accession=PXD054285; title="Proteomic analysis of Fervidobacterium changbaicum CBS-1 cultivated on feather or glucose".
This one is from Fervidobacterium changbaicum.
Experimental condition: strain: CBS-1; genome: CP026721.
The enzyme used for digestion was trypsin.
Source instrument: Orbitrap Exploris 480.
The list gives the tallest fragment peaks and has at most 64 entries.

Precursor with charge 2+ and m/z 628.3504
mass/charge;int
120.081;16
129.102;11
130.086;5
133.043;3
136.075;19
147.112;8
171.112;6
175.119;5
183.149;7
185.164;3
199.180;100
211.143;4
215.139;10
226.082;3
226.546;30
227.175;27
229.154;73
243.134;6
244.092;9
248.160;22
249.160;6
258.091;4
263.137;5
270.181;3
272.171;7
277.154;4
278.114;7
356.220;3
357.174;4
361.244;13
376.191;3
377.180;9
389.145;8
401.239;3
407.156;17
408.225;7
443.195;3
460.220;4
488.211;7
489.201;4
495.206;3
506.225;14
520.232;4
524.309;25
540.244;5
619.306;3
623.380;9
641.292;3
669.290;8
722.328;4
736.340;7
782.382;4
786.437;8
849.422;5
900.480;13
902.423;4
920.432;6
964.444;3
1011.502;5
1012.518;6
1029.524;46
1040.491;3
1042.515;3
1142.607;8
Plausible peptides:
1) IIENYVYITK [99%]
Precursor mass error: +0.2 ppm
Cleavages seen: 9 of 9
Protein: Glycine--tRNA ligase beta subunit (glyS, A0ABX5QR21)
Organism: Fervidobacterium changbaicum
Measured neutral mass: 1254.686 Da
What each peak is: 129.10 y1-H2O, 130.09 y1-NH3, 136.08 Imm-Y, 147.11 y1, 199.18 a2, 215.14 int(IT), 226.08 int(EN-H2O), 227.18 b2, 243.13 int(IE), 244.09 int(EN), 248.16 y2, 249.16 int(YI-CO), 263.14 int(YV), 277.15 int(YI), 278.11 int(NY), 356.22 b3, 357.17 int(IEN), 361.24 y3, 377.18 int(NYV), 389.15 int(ENY-H2O), 407.16 int(ENY), 506.23 int(ENYV), 524.31 y4, 540.24 int(NYVY), 623.38 y5, 786.44 y6, 900.48 y7, 1029.52 y8, 1142.61 y9